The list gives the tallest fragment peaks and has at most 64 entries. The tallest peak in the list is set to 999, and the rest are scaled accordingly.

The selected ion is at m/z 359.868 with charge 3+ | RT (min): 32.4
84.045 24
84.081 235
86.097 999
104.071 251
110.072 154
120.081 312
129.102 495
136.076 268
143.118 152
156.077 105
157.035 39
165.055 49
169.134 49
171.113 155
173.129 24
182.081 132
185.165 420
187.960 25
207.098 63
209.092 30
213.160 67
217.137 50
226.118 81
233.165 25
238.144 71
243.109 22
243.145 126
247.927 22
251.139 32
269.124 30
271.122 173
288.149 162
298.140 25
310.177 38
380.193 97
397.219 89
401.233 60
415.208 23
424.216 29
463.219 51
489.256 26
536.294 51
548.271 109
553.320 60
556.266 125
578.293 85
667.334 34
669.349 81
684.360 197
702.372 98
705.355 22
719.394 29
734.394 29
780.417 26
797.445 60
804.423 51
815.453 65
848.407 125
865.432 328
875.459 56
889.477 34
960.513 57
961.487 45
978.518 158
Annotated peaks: 84.08 [K-NH3 immonium], 86.10 [L/I immonium], 136.08 [Y immonium], 182.08 [y1], 185.17 [a2], 213.16 [b2], 269.12 [internal PGN], 310.18 [y2], 397.22 [internal PGNK], 401.23 [internal IMR], 424.22 [y3], 578.29 [y5], 734.39 [y6], 848.41 [y7-NH3], 865.43 [y7], 961.49 [y8-NH3], 978.52 [y8]
Interpretation: VIMRPGNKY (prob. 99%)
Modified residues: none; Chemical formula: C48H80N14O12S; Explained intensity: 44%; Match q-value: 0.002; Source protein: Thioredoxin-interacting protein (TXNIP, Q9H3M7); Organism: Homo sapiens; Neutral mass: 1076.582 Da; Residues the ladder does not order: P5-G6

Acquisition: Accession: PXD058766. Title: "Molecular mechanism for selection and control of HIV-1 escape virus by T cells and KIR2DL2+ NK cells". Species in the dataset: Homo sapiens and Human immunodeficiency virus 1. Recorded for this sample: strain: CD4.221-C*12:02; material: B lymphoblastoid cells; treatment: HIV-1 NL4-3 PolV472A infection; genotype: virus Pol V472A mutant; time: 3 days post infection; extract: HLA class I peptides (W6/32 immunoprecipitation); fraction: even fraction pool. Data were acquired on peptides that had not been treated with a protease. The instrument used was Q Exactive HF.